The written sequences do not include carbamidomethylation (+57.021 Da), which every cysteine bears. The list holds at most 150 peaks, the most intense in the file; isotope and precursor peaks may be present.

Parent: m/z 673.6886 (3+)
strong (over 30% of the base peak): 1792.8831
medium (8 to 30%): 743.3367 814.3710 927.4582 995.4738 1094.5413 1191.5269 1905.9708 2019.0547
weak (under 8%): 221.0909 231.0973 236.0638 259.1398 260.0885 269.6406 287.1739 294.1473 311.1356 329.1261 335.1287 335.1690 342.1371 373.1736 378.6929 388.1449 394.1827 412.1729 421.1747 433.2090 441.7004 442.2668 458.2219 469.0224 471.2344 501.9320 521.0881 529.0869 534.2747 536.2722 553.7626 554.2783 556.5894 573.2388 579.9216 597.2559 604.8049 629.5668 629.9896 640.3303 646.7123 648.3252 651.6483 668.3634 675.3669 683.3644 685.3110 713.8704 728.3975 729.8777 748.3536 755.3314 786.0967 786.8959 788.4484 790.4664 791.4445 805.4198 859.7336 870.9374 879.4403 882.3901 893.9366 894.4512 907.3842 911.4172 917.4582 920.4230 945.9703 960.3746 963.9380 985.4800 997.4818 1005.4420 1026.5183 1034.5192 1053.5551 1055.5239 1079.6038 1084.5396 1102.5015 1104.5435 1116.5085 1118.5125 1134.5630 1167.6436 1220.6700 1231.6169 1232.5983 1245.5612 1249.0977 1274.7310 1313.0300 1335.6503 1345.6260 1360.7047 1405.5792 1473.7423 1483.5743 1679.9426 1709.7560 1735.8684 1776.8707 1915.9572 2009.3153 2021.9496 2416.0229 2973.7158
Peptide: LLGYNTHADFVLELNTAK
Assignment confidence: 0.99
Runners-up: -
Bonds covered: 10 of 17; Protein: Neurolysin, mitochondrial (Nln, Q91YP2); Protein positions: 293-310; Stretches of unproven order: T6-H7, A8-D9, F10-V11, L14-K18
Peaks accounted for:
y6 675.3669
y7 +L 788.4484
y11 1220.6700
y13^2+ +TH 729.8777
y14^2+ +N 786.8959
y15 +Y 1735.8684
y16 +G 1792.8831
y17 +L 1905.9708
b9 985.4800
b11 +FV 1231.6169
b13 +LE 1473.7423
p 2019.0547
internal-ADFV 433.2090
internal-ELNT 458.2219

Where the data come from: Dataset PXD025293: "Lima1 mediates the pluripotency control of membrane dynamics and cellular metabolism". The sample comes from Mus musculus. Experimental condition: treatment: proximity-dependent biotinylation of Lima1 interactors; extract: anti-biotin antibody enrichment of biotinylated peptides. Digestion protease: trypsin. Measured on timsTOF Pro. Fragments with a clear isotope pattern were recalculated as singly charged ions.